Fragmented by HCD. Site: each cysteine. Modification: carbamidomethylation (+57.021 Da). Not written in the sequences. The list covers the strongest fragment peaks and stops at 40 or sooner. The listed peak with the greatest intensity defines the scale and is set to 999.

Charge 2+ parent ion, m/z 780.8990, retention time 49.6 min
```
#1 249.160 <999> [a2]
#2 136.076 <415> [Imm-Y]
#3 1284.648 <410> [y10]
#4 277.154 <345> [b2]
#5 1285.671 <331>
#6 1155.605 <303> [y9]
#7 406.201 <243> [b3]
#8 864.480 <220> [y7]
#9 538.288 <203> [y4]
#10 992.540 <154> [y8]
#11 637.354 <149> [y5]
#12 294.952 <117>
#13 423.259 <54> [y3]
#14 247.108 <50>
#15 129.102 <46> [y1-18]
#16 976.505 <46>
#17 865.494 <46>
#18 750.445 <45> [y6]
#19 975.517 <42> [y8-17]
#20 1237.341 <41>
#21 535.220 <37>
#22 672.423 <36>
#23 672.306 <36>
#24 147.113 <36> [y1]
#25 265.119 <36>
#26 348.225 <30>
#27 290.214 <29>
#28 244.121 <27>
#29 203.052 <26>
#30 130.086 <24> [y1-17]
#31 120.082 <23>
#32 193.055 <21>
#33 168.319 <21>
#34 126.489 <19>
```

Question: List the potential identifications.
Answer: YIEYQNLVDYIK, almost certain

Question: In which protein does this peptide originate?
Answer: Sec1 family domain-containing protein 1 (SCFD1, Q8WVM8), residues 601 to 612.

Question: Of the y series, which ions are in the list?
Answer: y1, y3, y4, y5, y6, y7, y8, y9 and y10.

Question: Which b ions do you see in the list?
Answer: b2 and b3.

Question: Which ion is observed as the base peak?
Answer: The ion observed at m/z 249.160 is a2. It represents the first 2 residues (YI), charge 1+, minus CO.